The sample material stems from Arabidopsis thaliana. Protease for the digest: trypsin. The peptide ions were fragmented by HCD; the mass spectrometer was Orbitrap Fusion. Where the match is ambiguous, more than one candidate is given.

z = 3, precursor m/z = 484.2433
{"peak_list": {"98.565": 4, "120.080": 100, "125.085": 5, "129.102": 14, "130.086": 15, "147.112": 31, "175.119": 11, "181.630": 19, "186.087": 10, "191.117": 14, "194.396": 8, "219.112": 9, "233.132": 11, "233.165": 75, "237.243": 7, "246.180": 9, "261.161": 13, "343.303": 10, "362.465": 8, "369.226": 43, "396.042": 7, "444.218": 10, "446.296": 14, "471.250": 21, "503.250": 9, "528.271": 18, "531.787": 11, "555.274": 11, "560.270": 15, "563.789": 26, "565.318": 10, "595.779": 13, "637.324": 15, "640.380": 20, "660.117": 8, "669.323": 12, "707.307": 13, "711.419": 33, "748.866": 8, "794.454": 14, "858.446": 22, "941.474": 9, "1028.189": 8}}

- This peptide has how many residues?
  Residue count: 13.

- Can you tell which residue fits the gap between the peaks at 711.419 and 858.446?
  The two peaks differ by 147.027; this matches methionine (M) with oxidation, residue mass 147.035.

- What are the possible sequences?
  LFANM[Oxidation]M[Oxidation]AGHSLVK, probability 99%

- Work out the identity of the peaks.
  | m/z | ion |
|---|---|
| 120.080 | immonium F |
| 129.102 | y1-H2O |
| 130.086 | y1-NH3 |
| 147.112 | y1 |
| 186.087 | AN internal |
| 191.117 | FA-CO internal |
| 219.112 | FA internal |
| 233.165 | a2 |
| 246.180 | y2 |
| 261.161 | b2 |
| 446.296 | y4 |
| 471.250 | y9-CH4SO^2 |
| 503.250 | y9^2 |
| 528.271 | y10-CH4SO^2 |
| 560.270 | y10^2 |
| 563.789 | y11-CH4SO^2 |
| 595.779 | y11^2 |
| 637.324 | y12-CH4SO^2 |
| 640.380 | y6 |
| 669.323 | y12^2 |
| 711.419 | y7 |
| 794.454 | y8-CH4SO |
| 858.446 | y8 |

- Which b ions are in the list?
  b2.